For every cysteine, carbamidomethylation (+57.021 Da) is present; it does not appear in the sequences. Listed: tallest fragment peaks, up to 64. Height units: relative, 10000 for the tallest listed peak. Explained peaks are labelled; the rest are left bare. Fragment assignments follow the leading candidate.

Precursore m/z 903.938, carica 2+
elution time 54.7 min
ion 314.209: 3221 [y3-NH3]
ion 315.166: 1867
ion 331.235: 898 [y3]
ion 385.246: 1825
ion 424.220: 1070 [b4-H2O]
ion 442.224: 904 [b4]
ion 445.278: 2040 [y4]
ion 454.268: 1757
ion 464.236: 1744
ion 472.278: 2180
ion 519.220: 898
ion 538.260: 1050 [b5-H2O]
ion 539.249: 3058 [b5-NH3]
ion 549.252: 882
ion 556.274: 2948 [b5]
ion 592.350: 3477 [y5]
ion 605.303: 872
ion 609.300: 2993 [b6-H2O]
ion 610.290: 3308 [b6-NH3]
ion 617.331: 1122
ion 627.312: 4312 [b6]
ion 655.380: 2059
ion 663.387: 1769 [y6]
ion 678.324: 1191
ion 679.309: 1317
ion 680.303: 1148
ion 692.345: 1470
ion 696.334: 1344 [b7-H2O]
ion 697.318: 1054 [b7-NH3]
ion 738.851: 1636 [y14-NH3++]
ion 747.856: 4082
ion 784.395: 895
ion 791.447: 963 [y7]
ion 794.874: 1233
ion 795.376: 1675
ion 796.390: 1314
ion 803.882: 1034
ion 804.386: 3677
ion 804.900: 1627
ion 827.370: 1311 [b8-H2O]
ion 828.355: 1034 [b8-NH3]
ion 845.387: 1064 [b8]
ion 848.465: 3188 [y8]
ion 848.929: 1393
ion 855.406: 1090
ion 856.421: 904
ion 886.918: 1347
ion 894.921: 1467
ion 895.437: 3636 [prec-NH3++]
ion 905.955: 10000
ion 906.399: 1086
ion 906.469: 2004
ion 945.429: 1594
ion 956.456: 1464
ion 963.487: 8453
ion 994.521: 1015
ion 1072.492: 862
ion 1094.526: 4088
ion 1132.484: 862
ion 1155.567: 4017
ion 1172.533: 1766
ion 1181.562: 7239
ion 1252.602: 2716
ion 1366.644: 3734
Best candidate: EALQNASMNGQAFNALK - strong, 90%
Molecular formula: C76H123N23O26S; Calculated monoisotopic mass: 1805.8730 Da; Cleavages seen: 10 of 16; Measured neutral mass: 1805.861 Da

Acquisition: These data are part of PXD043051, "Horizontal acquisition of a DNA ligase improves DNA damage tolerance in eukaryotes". The specimen is from Adineta vaga. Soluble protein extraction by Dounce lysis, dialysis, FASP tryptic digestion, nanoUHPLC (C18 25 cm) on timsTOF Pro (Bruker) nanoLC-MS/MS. Sample conditions: material: whole animal soluble protein extract. Digested with trypsin. Measurements were performed with timsTOF Pro as the instrument.